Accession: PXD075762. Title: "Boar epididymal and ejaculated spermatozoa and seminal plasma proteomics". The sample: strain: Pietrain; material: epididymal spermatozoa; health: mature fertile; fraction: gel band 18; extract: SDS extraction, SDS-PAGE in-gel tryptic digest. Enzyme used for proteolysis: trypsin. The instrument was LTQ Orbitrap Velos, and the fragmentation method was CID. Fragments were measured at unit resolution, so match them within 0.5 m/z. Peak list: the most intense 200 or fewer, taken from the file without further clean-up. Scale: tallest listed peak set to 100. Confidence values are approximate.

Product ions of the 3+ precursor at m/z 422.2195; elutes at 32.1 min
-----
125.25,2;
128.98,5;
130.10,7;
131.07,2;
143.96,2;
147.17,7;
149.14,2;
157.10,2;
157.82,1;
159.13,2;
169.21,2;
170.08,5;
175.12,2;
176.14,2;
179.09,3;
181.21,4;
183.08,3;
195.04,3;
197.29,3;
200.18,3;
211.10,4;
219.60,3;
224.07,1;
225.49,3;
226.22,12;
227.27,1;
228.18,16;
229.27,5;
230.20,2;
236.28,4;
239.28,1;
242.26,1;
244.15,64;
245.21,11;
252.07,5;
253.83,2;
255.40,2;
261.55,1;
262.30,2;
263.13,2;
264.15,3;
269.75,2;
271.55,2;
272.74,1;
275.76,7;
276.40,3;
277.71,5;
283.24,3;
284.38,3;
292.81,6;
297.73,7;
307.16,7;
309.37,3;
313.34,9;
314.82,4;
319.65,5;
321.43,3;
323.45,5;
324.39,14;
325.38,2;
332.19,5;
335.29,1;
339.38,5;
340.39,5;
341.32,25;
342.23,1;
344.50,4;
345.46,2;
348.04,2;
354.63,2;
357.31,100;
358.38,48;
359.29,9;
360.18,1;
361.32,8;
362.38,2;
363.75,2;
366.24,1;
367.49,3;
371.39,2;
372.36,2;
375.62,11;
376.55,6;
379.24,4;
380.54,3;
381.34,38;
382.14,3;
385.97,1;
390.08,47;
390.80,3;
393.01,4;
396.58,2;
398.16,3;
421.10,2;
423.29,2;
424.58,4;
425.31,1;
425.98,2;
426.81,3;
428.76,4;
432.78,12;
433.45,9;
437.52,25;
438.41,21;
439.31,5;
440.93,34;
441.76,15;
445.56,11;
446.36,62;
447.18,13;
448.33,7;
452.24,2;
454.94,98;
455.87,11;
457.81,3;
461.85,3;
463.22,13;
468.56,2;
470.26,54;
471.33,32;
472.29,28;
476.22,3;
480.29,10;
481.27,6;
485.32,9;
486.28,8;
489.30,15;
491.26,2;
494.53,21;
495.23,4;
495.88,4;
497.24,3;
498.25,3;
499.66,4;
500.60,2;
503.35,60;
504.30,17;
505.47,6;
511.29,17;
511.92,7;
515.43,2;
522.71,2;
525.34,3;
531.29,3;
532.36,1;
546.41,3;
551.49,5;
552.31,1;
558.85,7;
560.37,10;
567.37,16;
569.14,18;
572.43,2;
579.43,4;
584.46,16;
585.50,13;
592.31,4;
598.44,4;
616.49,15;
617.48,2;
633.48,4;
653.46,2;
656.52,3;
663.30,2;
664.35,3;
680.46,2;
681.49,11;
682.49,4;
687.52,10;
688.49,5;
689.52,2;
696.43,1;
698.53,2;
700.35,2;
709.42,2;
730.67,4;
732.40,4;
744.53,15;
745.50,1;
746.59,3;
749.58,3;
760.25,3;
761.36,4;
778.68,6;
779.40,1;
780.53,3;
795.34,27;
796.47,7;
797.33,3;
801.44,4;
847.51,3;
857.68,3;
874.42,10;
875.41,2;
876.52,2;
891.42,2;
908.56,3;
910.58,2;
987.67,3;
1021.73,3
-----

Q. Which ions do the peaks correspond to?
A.
* 147.17 = y1 +K
* 244.15 = y2 +P
* 357.31 = y3 +L
* 470.26 = y4 +L
* 584.46 = y5 +N
* 324.39 = b2 +WH
* 567.37 = b4 +NE
* 341.32 = b5^2+ +N
* 795.34 = b6 +N
* 454.94 = b7^2+ +L
* 511.29 = b8^2+ +L
* 226.22 = y2-H2O
* 681.49 = b5 or y6-NH3
* 796.47 = b6 iso1

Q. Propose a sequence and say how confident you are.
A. WHNENNLLPK
P(correct): 99%
Not ruled out: -

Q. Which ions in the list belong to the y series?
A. y1, y2, y3, y4 and y5.